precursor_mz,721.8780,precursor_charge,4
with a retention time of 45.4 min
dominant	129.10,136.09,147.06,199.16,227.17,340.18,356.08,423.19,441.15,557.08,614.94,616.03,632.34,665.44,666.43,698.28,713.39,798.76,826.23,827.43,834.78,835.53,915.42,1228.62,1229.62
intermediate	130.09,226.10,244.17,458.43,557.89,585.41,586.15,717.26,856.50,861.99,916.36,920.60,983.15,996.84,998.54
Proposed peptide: KQVQTLESSNTPELTPEEQLSEKLR
Posterior probability: 90%
PTMs: none
Calculated mass: 2883.4825 Da
Precursor mass error: +0.1 ppm
Backbone bonds with an ion: 8 of 24
Measured neutral mass: 2883.483 Da
Residues the ladder does not order: K1-Q2, Q4-T5, E7-T11, P12-L14, P16-L20, S21-R25
Matched peaks: 129.10 [b2(2+)] | 356.08 [b3] | 557.08 [y14(3+)] | 585.41 [b5] | 614.94 [y10(2+)] | 632.34 [y5] | 665.44 [y11(2+)] | 698.28 [b6] | 717.26 [p-H2O(4+)] | 834.78 [y14(2+)] | 856.50 [y7-NH3] | 1228.62 [y10] | 1229.62 [y10 M+1]

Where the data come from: The sample was prepared from Xenopus laevis. Experimental condition: material: egg extract; extract: biotinylated H3.3 N-terminal tail peptide pull-down, streptavidin beads. Digested with trypsin. Setup: Orbitrap Fusion, HCD. Fragments were measured at unit resolution, so match them within 0.5 m/z.